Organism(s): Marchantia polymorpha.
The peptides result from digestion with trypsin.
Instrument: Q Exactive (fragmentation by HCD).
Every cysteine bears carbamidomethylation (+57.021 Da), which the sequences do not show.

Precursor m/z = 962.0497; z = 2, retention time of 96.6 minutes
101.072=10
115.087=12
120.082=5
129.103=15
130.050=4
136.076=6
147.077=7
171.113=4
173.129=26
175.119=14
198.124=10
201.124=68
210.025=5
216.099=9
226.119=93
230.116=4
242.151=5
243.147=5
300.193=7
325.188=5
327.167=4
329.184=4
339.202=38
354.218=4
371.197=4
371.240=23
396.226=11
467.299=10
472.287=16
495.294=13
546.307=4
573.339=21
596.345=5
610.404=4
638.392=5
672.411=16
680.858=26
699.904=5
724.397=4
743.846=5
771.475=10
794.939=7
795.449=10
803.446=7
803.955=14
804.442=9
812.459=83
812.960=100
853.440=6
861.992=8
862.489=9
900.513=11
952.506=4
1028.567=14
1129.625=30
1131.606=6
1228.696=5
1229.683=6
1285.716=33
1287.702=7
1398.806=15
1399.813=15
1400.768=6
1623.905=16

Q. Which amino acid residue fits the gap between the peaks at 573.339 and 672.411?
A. With a residue mass of 99.068, valine (V) matches the gap of 99.072.

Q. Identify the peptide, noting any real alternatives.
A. {"SIVPQLGVTQEVVTTPVR": "99%"}

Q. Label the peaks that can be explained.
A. y1 (175.119), y3 (371.240), y4 (472.287), y5 (573.339), y6 (672.411), y7 (771.475), y8 (900.513), y9 (1028.567), y10 (1129.625), y11 (1228.696), y12 (1285.716), y13 (1398.806), y13++ (699.904), y15 (1623.905), y15++ (812.459), y16++ (861.992), b2 (201.124), b3 (300.193), b6 (638.392), y3-NH3 (354.218), y15-H2O++ (803.446), y15-NH3++ (803.955), a2 (173.129), internal LG (171.113), internal PQ-CO (198.124), internal PQ (226.119), internal TQ (230.116), internal QL (242.151), internal VPQ (325.188), internal VTQ (329.184), internal PQL (339.202), internal PQLG (396.226), internal PQLGV (495.294), internal PQLGVT (596.345), imm Q (101.072), y15++ 13C (812.960), y16++ 13C (862.489), y13 13C (1399.813)

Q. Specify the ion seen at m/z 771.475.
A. For m/z 771.475, the assignment is y7: the last 7 residues (VVTTPVR), charge 1+.

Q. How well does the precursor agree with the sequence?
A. The calculated m/z comes out at 962.0491, for an error of +0.6 ppm.